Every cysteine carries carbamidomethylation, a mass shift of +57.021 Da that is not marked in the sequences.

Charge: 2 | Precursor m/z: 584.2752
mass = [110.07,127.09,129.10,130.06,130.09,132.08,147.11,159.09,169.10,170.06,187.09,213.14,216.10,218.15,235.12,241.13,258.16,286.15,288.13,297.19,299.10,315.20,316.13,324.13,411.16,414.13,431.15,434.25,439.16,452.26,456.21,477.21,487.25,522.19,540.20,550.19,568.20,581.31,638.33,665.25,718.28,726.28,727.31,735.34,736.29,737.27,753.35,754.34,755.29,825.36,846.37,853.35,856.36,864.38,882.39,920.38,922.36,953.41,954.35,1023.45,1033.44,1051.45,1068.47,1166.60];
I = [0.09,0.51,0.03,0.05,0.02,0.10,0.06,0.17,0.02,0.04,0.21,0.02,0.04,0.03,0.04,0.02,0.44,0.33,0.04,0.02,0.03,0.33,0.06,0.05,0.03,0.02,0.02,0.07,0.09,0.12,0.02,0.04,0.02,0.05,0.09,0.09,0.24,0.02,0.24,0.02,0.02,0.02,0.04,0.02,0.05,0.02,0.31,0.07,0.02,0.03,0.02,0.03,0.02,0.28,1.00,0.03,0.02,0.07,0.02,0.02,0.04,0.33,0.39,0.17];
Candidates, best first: {"VWEDGEHPAK": "confident"}
PTMs: none
Chemical formula: C52H74N14O17
Mass error: +0.2 ppm
Measured neutral mass: 1166.536 Da
Order not fixed by the main ion series: none
Marked peaks: y8 (882.39) | a2 (258.16) | y9 (1068.47) | y9-NH3 (1051.45) | b2 (286.15) | y3 (315.20) | y7 (753.35) | y8-H2O (864.38) | y6 (638.33) | Imm-W (159.09) | y4 (452.26) | Imm-H (110.07) | internal DGEH (439.16) | y4-H2O (434.25) | internal WE (316.13) | y1 (147.11) | internal GEH (324.13) | internal WE-CO (288.13) | internal HP (235.12) | y2 (218.15) | y1-H2O (129.10) | b7 (853.35) | a7 (825.36) | internal PA (169.10) | internal WED (431.15) | y1-NH3 (130.09) | y7-H2O (735.34) | y3-H2O (297.19) | y5 (581.31)

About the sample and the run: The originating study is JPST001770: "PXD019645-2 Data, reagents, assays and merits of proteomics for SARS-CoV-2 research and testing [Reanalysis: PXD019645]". Digest: trypsin. The instrument was Orbitrap Fusion Lumos.